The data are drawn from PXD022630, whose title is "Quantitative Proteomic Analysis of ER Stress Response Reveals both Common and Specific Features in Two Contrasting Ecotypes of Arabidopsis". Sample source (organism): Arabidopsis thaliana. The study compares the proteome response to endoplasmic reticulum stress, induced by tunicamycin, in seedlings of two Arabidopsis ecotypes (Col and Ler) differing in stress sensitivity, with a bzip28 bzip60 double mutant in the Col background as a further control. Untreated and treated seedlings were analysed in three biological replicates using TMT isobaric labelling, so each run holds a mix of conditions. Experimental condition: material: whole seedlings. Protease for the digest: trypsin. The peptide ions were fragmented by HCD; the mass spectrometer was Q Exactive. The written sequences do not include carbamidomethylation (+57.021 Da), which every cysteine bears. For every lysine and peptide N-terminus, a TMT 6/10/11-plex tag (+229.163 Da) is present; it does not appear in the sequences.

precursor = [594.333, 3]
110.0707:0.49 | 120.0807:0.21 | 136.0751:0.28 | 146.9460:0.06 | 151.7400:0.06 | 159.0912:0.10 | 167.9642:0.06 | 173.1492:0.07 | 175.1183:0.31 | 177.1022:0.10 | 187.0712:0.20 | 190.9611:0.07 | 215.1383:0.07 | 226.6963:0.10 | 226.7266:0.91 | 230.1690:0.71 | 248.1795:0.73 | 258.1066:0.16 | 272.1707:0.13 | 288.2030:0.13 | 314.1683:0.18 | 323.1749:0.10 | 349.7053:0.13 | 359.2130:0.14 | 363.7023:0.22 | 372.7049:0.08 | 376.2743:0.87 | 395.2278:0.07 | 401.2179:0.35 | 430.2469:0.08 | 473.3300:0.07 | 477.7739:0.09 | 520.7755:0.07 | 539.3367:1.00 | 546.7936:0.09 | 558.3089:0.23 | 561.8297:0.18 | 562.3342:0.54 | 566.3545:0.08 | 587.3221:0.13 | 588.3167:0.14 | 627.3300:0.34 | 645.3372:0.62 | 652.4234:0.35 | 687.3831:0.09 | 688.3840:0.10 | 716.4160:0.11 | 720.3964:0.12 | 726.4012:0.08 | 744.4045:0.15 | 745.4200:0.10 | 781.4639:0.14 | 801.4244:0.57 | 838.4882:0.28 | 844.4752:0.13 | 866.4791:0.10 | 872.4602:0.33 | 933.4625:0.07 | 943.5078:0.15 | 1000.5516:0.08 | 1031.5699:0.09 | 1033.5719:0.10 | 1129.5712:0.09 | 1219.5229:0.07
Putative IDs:
* EAQSVGAAGELYK, confident
Chemical formula: C73[13C]8H131N17[15N]2O25
Intensity explained: 52%
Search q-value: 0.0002
Residues whose order the peaks leave open: none
Assigned peaks: y1 at 376.2743, y2 at 539.3367, y3 at 652.4234, y4 at 781.4639, y5 at 838.4882, b1 at 359.2130, b2 at 430.2469, b3 at 558.3089, b4 at 645.3372, b5 at 744.4045, b6 at 801.4244, b7 at 872.4602, b8 at 943.5078, b10 at 1129.5712, b4-H2O at 627.3300, b5-H2O at 726.4012, a5 at 716.4160, a7 at 844.4752, prec-H2O^3 at 588.3167, int GE at 187.0712, int AGE at 258.1066, imm. Y at 136.0751, whole tag at 230.1690, b5 M+1 at 745.4200